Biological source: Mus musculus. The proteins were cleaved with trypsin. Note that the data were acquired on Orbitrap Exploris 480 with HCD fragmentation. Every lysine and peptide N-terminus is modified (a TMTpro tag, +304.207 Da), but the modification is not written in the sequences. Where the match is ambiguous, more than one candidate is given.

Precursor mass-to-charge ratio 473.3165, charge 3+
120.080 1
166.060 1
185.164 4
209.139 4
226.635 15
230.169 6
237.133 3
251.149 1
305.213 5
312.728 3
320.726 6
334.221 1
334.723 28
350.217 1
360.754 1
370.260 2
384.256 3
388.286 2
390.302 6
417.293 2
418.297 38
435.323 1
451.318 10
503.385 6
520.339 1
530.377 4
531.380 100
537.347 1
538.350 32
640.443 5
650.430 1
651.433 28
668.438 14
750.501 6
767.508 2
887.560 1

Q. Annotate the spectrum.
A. y1 (451.318); y2 (538.350); y3 (651.433); y4 (750.501); y5 (887.560); y6(3+) (334.221); b1 (418.297); b2 (531.380); b3 (668.438); b3(2+) (334.723); b4 (767.508); b4(2+) (384.256); y2-H2O (520.339); b3-H2O (650.430); a1 (390.302); a2 (503.385); a3 (640.443); internal-HV-CO (209.139); internal-HV (237.133); internal-LH (251.149); internal-LHV (350.217); intact tag (305.213)

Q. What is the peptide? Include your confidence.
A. LLHVLSK (99%)